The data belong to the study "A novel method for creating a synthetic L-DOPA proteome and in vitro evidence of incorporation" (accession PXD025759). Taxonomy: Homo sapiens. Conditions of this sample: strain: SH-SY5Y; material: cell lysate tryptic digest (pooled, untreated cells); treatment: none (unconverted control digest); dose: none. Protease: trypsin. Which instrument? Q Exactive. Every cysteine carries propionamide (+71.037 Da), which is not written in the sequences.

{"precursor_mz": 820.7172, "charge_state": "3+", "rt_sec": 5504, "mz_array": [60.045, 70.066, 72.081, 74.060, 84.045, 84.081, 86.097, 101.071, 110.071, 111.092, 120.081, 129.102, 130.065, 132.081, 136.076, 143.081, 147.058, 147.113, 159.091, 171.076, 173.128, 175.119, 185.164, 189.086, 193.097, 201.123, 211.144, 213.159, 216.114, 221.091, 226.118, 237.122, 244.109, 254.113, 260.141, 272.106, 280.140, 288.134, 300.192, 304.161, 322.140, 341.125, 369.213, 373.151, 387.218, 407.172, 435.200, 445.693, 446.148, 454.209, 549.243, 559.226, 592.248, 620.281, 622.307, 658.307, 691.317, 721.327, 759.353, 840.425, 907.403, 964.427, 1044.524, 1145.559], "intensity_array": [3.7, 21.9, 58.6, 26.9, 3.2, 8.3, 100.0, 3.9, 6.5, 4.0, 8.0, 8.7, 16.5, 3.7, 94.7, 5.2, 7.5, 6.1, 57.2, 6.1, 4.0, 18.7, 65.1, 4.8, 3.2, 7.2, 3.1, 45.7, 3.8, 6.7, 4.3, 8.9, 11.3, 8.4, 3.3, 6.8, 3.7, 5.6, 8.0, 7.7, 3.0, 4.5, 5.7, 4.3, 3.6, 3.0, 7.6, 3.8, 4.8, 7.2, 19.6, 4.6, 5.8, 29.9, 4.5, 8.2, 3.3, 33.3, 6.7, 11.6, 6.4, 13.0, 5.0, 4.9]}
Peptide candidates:
1. LVSSPCCIVTSTYGWTANMER 99%
Chemical formula: C105H166N28O34S3
Calculated mass: 2459.1283 Da
Explained intensity: 83%
Backbone bonds with an ion: 13 of 20
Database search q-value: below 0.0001
Taxon: Homo sapiens
Neutral mass: 2459.130 Da
Residues whose order the peaks leave open: L1-V2, P5-V9, S11-Y13
Ions assigned:
60.045 Imm-S
70.066 Imm-P
72.081 Imm-V
74.060 Imm-T
84.045 Imm-E-H2O
86.097 Imm-L/I
136.076 Imm-Y
159.091 Imm-W
171.076 int(TS-H2O)
173.128 int(VT-CO)
175.119 y1
185.164 a2
189.086 int(TS)
193.097 int(YG-CO)
201.123 int(VT)
213.159 b2
216.114 int(GW-CO)
221.091 int(YG)
244.109 int(GW)
272.106 int(PC)
288.134 int(WT)
300.192 b3
304.161 y2
322.140 int(TYG)
369.213 b4-H2O
387.218 b4
407.172 int(YGW)
435.200 y3
445.693 y7-NH3++
446.148 int(PCC)
454.209 y7++
549.243 y4
620.281 y5
658.307 int(PCCIV)
721.327 y6
759.353 int(PCCIVT)
907.403 y7
964.427 y8
1044.524 b9
1145.559 b10